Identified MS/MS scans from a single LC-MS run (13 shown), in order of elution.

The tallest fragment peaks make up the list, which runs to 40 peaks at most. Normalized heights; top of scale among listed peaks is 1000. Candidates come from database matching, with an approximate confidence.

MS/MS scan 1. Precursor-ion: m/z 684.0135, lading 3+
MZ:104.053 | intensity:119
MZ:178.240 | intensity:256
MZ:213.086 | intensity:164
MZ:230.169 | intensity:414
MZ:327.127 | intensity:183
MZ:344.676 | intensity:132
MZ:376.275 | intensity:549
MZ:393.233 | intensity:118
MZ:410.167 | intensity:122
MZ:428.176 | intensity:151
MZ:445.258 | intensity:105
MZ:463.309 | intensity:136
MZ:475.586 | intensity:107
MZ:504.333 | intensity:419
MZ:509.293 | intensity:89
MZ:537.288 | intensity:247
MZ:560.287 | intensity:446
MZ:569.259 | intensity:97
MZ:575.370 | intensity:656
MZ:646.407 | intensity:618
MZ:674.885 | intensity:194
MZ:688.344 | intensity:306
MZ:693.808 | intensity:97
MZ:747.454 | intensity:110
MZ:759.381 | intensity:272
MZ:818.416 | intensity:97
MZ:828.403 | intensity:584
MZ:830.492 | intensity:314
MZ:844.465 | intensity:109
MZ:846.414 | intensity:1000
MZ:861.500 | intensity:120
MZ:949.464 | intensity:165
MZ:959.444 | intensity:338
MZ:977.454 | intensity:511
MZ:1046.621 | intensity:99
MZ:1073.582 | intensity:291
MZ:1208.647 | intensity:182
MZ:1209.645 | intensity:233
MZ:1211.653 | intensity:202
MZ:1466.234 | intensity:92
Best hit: [TMT6plex]-NTDQASMPDNTAAQK[TMT6plex] (0.99)
Elemental formula: C78[13C]8H142N22[15N]2O31S | Monoisotopic mass: 2049.0203 Da | Neutral mass: 2049.019 Da
Assigned peaks: y(1) (376.275), y(2) (504.333), y(3) (575.370), y(4) (646.407), y(5) (747.454), y(6) (861.500), y(8) (1073.582), y(8)^2+ (537.288), b(2) (445.258), b(3) (560.287), b(4) (688.344), b(5) (759.381), b(6) (846.414), b(7) (977.454), y(6)-NH3 (844.465), b(6)-H2O (828.403), b(7)-H2O (959.444), a(6) (818.416), a(7) (949.464), internal PD (213.086), internal PDN (327.127), internal PDNT (428.176), imm. M (104.053), cleaved tag (230.169)

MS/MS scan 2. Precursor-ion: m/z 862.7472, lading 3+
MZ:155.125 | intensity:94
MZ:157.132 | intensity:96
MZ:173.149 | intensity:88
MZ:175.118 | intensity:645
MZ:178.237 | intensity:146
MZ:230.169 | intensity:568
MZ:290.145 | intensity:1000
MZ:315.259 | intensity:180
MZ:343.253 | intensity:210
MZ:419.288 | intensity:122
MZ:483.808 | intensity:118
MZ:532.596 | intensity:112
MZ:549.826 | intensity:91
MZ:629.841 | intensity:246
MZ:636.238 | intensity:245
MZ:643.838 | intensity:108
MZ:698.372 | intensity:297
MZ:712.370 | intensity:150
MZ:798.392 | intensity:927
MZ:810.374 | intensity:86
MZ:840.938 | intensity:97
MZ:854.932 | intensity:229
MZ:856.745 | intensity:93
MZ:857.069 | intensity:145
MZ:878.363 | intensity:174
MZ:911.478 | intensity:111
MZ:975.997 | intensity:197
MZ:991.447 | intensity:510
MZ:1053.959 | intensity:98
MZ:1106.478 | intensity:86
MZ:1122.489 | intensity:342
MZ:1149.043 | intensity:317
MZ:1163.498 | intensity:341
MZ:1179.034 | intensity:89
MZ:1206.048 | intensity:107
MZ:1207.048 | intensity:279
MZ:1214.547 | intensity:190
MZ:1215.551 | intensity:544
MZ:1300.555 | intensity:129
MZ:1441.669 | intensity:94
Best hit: [TMT6plex]-IHK[TMT6plex]EC[Carbamidomethyl]C[Carbamidomethyl]HGDLLEC[Carbamidomethyl]ADDR (0.99)
Elemental formula: C100[13C]8H174N30[15N]2O35S3 | Monoisotopic mass: 2585.2191 Da | From protein: Albumin (ALB, P49064) | Location: 265-281 | Neutral mass: 2585.220 Da
Assigned peaks: y(1) (175.118), y(2) (290.145), y(5) (636.238), y(7) (878.363), y(8) (991.447), y(9) (1106.478), y(10) (1163.498), y(11) (1300.555), y(15)^2+ (1053.959), y(16)^2+ (1122.489), b(1) (343.253), b(3)^2+ (419.288), b(4)^2+ (483.808), b(6)^2+ (643.838), b(7)^2+ (712.370), b(9)^2+ (798.392), b(10)^2+ (854.932), b(11)^2+ (911.478), b(12)^2+ (975.997), b(15)^2+ (1149.043), a(1) (315.259), precursor-H2O^3+ (856.745), precursor-NH3^3+ (857.069), cleaved tag (230.169)

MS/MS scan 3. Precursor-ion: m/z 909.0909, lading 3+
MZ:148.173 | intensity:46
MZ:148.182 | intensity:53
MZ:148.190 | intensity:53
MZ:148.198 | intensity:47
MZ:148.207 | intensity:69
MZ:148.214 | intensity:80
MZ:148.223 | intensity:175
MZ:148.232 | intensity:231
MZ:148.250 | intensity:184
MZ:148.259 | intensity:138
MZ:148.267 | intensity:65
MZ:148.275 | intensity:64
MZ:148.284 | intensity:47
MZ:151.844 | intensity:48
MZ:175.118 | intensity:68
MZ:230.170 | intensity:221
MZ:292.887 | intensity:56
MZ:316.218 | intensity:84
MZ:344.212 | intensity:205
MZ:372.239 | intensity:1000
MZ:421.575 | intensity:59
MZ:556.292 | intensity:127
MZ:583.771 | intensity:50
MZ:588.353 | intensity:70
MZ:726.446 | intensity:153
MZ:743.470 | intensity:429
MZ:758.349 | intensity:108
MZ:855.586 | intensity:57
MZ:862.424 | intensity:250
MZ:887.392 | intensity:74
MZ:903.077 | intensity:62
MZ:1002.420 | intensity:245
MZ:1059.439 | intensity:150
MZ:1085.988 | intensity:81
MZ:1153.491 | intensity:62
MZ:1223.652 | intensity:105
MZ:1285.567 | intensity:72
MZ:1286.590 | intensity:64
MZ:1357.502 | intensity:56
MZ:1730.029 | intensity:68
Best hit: [TMT6plex]-NPDSDEDGPWC[Carbamidomethyl]YTTDPNK[TMT6plex]R (0.99)
Elemental formula: C110[13C]8H175N29[15N]2O41S | Monoisotopic mass: 2724.2492 Da | From protein: Plasminogen (PLG, A0ABI7ZLQ3) | Location: 154-172 | Neutral mass: 2724.251 Da
Assigned peaks: y(1) (175.118), y(4) (743.470), y(4)^2+ (372.239), y(8) (1223.652), y(12)^2+ (862.424), b(1) (344.212), b(3) (556.292), b(5) (758.349), b(6) (887.392), b(7) (1002.420), b(8) (1059.439), y(4)-NH3 (726.446), a(1) (316.218), precursor-H2O^3+ (903.077), cleaved tag (230.170)

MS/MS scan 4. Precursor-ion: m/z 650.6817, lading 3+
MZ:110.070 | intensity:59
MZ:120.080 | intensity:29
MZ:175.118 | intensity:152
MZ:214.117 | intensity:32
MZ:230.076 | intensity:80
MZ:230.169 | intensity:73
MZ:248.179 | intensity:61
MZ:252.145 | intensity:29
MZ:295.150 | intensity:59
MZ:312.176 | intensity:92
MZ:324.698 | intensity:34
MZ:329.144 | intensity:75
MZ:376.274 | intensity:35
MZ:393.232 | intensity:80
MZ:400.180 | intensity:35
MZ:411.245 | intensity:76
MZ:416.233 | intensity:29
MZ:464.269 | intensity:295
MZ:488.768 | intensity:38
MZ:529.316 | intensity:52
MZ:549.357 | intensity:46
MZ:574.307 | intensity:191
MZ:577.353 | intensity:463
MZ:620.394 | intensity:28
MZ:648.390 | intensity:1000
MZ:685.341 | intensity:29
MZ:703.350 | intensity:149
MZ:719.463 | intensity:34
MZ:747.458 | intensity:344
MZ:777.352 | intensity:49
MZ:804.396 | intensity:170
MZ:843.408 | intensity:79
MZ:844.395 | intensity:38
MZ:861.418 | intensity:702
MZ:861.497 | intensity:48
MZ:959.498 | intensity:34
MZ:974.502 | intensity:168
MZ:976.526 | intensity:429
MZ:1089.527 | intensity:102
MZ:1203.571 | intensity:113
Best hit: [TMT6plex]-YAIAVNDLGTEYVHR (0.99)
Elemental formula: C85[13C]4H137N22[15N]O26 | Monoisotopic mass: 1949.0210 Da | From protein: glutaminase (GLS, A0ABI7ZHV7) | Location: 296-310 | Neutral mass: 1949.023 Da
Assigned peaks: y(1) (175.118), y(2) (312.176), y(3) (411.245), y(4) (574.307), y(5) (703.350), y(6) (804.396), y(7) (861.418), y(8) (974.502), y(9) (1089.527), y(10) (1203.571), b(1) (393.232), b(2) (464.269), b(3) (577.353), b(4) (648.390), b(5) (747.458), b(6) (861.497), b(7) (976.526), y(2)-NH3 (295.150), y(5)-H2O (685.341), y(7)-H2O (843.408), y(7)-NH3 (844.395), b(7)-NH3 (959.498), a(3) (549.357), a(4) (620.394), a(5) (719.463), internal VN (214.117), internal ND (230.076), internal VND (329.144), internal AVND (400.180), imm. H (110.070), cleaved tag (230.169)

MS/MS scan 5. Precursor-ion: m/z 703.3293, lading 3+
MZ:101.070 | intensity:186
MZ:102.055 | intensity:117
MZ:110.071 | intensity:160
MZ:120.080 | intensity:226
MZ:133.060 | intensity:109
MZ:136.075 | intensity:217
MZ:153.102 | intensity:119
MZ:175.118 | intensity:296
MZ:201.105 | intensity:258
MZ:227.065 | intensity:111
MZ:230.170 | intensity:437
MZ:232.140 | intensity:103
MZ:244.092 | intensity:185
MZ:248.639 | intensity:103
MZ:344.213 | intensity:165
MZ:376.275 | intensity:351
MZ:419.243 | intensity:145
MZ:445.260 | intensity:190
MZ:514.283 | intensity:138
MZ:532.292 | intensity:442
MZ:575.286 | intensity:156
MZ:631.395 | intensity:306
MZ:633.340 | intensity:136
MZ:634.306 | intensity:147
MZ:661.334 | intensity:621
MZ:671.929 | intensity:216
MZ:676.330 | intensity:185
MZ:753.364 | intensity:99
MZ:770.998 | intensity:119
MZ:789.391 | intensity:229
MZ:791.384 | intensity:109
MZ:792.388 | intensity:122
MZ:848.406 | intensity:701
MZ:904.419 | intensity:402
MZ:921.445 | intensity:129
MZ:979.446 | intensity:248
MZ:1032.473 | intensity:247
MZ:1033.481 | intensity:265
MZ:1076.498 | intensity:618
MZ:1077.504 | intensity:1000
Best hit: [TMT6plex]-NTSEQDQPMGGWEMIR (0.99)
Elemental formula: C85[13C]4H139N24[15N]O30S2 | Monoisotopic mass: 2106.9666 Da | From protein: Lamin B1 (LMNB1, A0ABI7YMP2) | Location: 495-510 | Neutral mass: 2106.966 Da
Assigned peaks: y(1) (175.118), y(3) (419.243), y(6) (791.384), y(7) (848.406), y(8) (979.446), y(9) (1076.498), b(1) (344.213), b(2) (445.260), b(3) (532.292), b(4) (661.334), b(5) (789.391), b(6) (904.419), b(7) (1032.473), b(3)-H2O (514.283), a(4) (633.340), internal QD (244.092), imm. Q (101.070), imm. E (102.055), cleaved tag (230.170), b(7) iso1 (1033.481)

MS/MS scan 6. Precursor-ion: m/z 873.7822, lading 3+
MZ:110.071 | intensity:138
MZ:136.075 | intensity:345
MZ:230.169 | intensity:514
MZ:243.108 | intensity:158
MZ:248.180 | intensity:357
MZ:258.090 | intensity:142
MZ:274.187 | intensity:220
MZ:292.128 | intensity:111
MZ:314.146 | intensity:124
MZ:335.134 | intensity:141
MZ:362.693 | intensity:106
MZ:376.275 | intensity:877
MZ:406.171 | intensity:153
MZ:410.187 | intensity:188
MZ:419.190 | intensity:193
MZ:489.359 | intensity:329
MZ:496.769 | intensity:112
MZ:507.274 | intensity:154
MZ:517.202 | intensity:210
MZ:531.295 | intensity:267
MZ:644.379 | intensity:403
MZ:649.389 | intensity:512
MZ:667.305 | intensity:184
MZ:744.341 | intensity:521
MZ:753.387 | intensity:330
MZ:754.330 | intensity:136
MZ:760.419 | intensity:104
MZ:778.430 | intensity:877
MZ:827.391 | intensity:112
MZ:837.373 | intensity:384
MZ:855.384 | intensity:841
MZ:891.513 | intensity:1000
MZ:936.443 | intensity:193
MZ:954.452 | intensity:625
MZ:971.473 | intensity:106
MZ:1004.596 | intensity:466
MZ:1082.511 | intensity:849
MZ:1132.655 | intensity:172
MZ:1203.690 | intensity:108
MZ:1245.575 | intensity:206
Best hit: [TMT6plex]-NYC[Carbamidomethyl]STVQYGNAQIIEC[Carbamidomethyl]LK[TMT6plex] (0.99)
Elemental formula: C108[13C]8H185N27[15N]2O35S2 | Monoisotopic mass: 2618.3238 Da | From protein: Golgi apparatus protein 1 (GLG1, A0ABI7W0W0) | Location: 833-850 | Neutral mass: 2618.325 Da
Assigned peaks: y(1) (376.275), y(2) (489.359), y(3) (649.389), y(4) (778.430), y(5) (891.513), y(6) (1004.596), y(7) (1132.655), y(8) (1203.690), b(2) (507.274), b(3) (667.305), b(4) (754.330), b(5) (855.384), b(6) (954.452), b(7) (1082.511), b(8) (1245.575), y(4)-H2O (760.419), b(5)-H2O (837.373), b(6)-H2O (936.443), a(5) (827.391), internal GNA (243.108), internal QY (292.128), internal NAQ (314.146), internal YGN (335.134), internal YGNA (406.171), imm. Y (136.075), cleaved tag (230.169)

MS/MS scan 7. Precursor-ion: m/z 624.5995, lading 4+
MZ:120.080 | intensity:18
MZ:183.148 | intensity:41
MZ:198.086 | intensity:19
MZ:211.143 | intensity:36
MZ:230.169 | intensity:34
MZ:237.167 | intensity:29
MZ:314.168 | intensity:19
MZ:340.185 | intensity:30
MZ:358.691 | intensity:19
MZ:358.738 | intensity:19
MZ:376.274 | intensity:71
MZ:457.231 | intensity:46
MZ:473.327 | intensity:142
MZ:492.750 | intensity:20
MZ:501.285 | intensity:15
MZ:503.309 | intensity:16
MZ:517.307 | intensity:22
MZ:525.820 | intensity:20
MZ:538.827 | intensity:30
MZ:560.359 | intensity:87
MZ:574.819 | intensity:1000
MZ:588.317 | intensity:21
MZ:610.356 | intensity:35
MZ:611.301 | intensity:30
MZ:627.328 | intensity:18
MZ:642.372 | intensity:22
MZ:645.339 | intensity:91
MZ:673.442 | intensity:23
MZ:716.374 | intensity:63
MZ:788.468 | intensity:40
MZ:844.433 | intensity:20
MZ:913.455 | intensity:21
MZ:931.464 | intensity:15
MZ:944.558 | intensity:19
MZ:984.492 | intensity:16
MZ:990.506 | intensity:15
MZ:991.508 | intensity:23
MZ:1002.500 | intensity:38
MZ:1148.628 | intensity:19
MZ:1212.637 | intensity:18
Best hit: [TMT6plex]-AAESGAQSAPLPLEGVDISPK[TMT6plex] (0.99)
Elemental formula: C104[13C]8H185N25[15N]2O36 | Monoisotopic mass: 2494.3685 Da | From protein: peptidylprolyl isomerase (FKBP4, A0ABI7Z705) | Location: 8-28 | Neutral mass: 2494.369 Da
Assigned peaks: y(1) (376.274), y(2) (473.327), y(2)^2+ (237.167), y(3) (560.359), y(4) (673.442), y(5) (788.468), y(7) (944.558), y(10)^2+ (642.372), b(3) (501.285), b(4) (588.317), b(5) (645.339), b(6) (716.374), b(7) (844.433), b(8) (931.464), b(9) (1002.500), b(11) (1212.637), b(5)-H2O (627.328), b(8)-H2O (913.455), b(9)-H2O (984.492), internal PLE (340.185), internal PLEGVD (611.301), cleaved tag (230.169)

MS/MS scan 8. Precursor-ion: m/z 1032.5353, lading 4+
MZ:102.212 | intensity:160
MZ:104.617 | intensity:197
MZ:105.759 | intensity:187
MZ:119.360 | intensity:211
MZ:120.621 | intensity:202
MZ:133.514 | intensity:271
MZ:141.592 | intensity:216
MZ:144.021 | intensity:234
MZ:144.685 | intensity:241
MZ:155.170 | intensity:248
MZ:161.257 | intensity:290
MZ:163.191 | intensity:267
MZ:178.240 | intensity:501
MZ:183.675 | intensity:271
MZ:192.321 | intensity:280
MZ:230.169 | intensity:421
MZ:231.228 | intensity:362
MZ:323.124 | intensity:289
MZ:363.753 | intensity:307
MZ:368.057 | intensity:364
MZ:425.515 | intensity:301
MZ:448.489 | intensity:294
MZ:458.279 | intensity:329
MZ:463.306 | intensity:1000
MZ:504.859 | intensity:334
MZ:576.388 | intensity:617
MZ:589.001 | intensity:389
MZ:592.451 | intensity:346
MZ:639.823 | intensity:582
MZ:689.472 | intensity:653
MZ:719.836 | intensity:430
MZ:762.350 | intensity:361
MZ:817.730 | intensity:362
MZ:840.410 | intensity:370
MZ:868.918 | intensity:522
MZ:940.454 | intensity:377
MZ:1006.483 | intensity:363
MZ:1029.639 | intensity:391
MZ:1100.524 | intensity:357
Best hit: [TMT6plex]-K[TMT6plex]EAESC[Carbamidomethyl]DC[Carbamidomethyl]LQGFQLTHSLGGGTGSGMGTLLISK[TMT6plex] (0.90)
Elemental formula: C167[13C]12H295N44[15N]3O57S3 | Monoisotopic mass: 4126.1106 Da | Neutral mass: 4126.112 Da
Assigned peaks: y(2) (463.306), y(3) (576.388), y(4) (689.472), b(7)^2+ (639.823), b(8)^2+ (719.836), b(10)^2+ (840.410), b(11)^2+ (868.918), b(13)^2+ (1006.483), cleaved tag (230.169)

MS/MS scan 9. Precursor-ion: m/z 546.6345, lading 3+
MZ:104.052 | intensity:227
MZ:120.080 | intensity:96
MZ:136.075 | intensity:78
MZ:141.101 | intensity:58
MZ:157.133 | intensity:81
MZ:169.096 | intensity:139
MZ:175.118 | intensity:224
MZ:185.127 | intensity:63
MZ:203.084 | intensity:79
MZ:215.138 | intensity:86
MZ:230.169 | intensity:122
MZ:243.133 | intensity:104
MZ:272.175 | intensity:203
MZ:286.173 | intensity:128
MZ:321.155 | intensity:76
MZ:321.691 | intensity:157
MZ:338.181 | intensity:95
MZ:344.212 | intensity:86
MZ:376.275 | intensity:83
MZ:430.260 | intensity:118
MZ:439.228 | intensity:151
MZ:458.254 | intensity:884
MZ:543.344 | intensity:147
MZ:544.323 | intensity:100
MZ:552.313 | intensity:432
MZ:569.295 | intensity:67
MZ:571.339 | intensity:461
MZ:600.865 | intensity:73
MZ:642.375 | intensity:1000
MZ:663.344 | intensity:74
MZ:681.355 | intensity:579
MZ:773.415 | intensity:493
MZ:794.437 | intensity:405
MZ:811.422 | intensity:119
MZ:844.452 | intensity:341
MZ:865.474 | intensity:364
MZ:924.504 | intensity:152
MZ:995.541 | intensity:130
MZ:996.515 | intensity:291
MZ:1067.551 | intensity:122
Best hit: [TMT6plex]-NNIAMALELTYR (0.99)
Elemental formula: C69[13C]4H121N18[15N]O21S | Monoisotopic mass: 1636.8810 Da | From protein: ATP synthase subunit b (ATP5PB, A0ABI7Z181) | Location: 202-213 | Neutral mass: 1636.882 Da
Assigned peaks: y(1) (175.118), y(2) (338.181), y(3) (439.228), y(4) (552.313), y(5) (681.355), y(6) (794.437), y(7) (865.474), y(8) (996.515), y(9) (1067.551), b(1) (344.212), b(2) (458.254), b(3) (571.339), b(4) (642.375), b(5) (773.415), b(6) (844.452), y(2)-NH3 (321.155), y(5)-H2O (663.344), a(2) (430.260), a(3) (543.344), internal IA-CO (157.133), internal IA (185.127), internal AM (203.084), internal LT (215.138), internal LE (243.133), imm. M (104.052), imm. Y (136.075), cleaved tag (230.169)

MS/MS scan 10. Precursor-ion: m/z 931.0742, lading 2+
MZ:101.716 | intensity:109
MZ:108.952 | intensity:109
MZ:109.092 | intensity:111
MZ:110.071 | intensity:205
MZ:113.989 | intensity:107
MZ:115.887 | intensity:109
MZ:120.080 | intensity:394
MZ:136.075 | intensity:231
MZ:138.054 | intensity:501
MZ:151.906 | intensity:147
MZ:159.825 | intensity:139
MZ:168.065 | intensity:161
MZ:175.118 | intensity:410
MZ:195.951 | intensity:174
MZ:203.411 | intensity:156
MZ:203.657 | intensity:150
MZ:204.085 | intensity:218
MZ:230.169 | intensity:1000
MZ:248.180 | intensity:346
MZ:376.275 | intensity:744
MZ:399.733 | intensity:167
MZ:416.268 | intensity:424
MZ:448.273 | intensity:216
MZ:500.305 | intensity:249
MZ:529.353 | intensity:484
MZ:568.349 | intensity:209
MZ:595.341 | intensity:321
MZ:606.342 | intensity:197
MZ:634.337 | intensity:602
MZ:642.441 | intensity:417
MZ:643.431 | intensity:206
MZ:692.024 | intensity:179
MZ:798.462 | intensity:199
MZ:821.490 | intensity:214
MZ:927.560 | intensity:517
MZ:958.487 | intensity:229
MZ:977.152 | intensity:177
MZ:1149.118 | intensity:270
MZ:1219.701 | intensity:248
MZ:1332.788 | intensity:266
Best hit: [TMT6plex]-SVILGIDLGTTSVK[TMT6plex] (0.90)
Elemental formula: C78[13C]8H151N17[15N]2O25 | Monoisotopic mass: 1860.1338 Da | From protein: Carbohydrate kinase FGGY N-terminal domain-containing protein (A0ABI7ZVS4) | Location: 5-18 | Neutral mass: 1860.134 Da
Assigned peaks: y(1) (376.275), y(6) (821.490), y(10) (1219.701), y(11) (1332.788), b(2) (416.268), b(3) (529.353), b(4) (642.441), b(7) (927.560), cleaved tag (230.169)

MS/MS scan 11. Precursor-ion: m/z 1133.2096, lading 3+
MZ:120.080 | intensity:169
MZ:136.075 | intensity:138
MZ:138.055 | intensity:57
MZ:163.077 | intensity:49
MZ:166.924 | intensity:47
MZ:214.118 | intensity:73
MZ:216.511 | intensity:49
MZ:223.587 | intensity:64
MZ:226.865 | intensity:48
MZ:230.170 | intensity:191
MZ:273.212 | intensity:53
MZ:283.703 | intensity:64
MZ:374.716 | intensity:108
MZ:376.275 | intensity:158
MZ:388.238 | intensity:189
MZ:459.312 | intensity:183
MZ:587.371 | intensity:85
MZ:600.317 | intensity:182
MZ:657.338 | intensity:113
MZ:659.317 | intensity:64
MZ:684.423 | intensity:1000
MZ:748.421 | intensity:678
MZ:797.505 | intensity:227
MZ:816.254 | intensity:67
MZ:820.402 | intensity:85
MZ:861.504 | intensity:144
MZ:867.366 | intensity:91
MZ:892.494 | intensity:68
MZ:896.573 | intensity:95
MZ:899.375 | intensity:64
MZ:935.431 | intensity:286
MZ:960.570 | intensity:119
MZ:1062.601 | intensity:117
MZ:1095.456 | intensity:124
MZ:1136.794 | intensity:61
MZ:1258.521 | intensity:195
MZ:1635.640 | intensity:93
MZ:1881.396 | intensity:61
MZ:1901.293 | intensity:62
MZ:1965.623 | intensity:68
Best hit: [TMT6plex]-ASPDGYDC[Carbamidomethyl]YFDNVGGEFSNIVIPQM[Oxidation]K[TMT6plex] (0.90)
Elemental formula: C145[13C]8H227N33[15N]2O48S2 | Monoisotopic mass: 3396.6048 Da | From protein: Prostaglandin reductase 1 (PTGR1, A0ABI7WG65) | Location: 239-264 | Neutral mass: 3396.607 Da
Assigned peaks: y(1) (376.275), y(4) (748.421), y(4)^2+ (374.716), y(5) (861.504), y(6) (960.570), b(2) (388.238), b(4) (600.317), b(5) (657.338), b(6) (820.402), b(7) (935.431), b(8) (1095.456), b(9) (1258.521), y(2)-CH4SO (459.312), y(3)-CH4SO (587.371), y(4)-CH4SO (684.423), y(5)-CH4SO (797.505), y(6)-CH4SO (896.573), a(1) (273.212), internal NV (214.118), imm. F (120.080), imm. Y (136.075), cleaved tag (230.170)

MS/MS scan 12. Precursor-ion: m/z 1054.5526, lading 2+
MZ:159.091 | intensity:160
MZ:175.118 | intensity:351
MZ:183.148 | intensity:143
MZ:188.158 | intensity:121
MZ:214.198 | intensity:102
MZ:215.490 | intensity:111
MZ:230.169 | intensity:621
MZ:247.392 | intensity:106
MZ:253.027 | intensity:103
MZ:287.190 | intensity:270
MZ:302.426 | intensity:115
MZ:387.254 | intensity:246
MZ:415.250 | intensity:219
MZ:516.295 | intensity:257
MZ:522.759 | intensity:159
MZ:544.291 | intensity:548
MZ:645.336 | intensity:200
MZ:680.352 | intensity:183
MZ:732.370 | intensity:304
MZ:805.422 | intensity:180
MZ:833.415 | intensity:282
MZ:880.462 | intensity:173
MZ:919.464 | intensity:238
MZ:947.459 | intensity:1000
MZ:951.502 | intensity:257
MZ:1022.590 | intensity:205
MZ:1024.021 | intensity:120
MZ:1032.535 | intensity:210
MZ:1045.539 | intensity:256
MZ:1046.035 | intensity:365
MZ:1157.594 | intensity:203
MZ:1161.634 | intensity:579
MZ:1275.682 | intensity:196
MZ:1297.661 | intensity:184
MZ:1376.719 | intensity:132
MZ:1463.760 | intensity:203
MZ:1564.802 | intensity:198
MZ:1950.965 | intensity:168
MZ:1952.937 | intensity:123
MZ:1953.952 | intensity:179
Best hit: [TMT6plex]-GQETSTNPIASIFAWTR (0.99)
Elemental formula: C91[13C]4H147N24[15N]O29 | Monoisotopic mass: 2107.0901 Da | From protein: Isocitrate dehydrogenase [NADP] (IDH1, A0ABI7YFB6) | Location: 333-349 | Neutral mass: 2107.091 Da
Assigned peaks: y(1) (175.118), y(5) (680.352), y(7) (880.462), y(8) (951.502), y(10) (1161.634), y(11) (1275.682), y(12) (1376.719), y(13) (1463.760), y(14) (1564.802), b(1) (287.190), b(2) (415.250), b(3) (544.291), b(4) (645.336), b(5) (732.370), b(6) (833.415), b(7) (947.459), b(9) (1157.594), b(11)-H2O (1297.661), a(2) (387.254), a(3) (516.295), a(6) (805.422), a(7) (919.464), precursor-H2O^2+ (1045.539), precursor-NH3^2+ (1046.035), imm. W (159.091), cleaved tag (230.169)

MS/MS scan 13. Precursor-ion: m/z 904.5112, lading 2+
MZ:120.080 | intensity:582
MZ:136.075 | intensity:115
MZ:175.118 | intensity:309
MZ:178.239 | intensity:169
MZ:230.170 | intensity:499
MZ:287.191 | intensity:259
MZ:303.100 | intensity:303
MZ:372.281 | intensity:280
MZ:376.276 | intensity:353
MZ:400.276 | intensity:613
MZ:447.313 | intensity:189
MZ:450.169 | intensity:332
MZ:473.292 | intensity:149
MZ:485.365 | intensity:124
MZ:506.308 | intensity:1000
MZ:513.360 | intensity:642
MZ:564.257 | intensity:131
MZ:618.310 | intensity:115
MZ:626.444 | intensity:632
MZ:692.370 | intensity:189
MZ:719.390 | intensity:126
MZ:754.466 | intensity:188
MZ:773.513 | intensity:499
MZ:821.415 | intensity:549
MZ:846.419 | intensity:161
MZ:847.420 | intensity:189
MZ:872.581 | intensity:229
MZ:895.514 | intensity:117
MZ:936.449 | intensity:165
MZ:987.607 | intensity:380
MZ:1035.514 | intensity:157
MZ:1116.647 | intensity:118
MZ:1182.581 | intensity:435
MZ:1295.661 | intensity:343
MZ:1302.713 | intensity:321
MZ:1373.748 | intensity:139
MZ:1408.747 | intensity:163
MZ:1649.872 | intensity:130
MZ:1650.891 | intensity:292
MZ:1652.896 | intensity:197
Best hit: [TMT6plex]-GLLLFVDEADAFLR (0.99)
Elemental formula: C82[13C]4H135N18[15N]O23 | Monoisotopic mass: 1807.0083 Da | From protein: AAA+ ATPase domain-containing protein (ATAD3A, A0ABI7YH97) | Location: 404-417 | Neutral mass: 1807.008 Da
Assigned peaks: y(1) (175.118), y(4) (506.308), y(6) (692.370), y(7) (821.415), y(8) (936.449), y(9) (1035.514), y(10) (1182.581), y(11) (1295.661), y(12) (1408.747), b(1) (287.191), b(2) (400.276), b(3) (513.360), b(4) (626.444), b(5) (773.513), b(6) (872.581), b(7) (987.607), b(8) (1116.647), b(10) (1302.713), b(11) (1373.748), a(2) (372.281), a(3) (485.365), precursor-H2O^2+ (895.514), imm. F (120.080), cleaved tag (230.170)

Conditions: The sample was prepared from Felis catus. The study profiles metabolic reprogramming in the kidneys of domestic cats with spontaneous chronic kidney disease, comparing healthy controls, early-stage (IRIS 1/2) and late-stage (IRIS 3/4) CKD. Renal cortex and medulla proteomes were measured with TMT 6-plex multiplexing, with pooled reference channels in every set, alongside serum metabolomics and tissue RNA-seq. Sample details: material: kidney cortex. Protease used: trypsin. Source instrument: Orbitrap Fusion Lumos.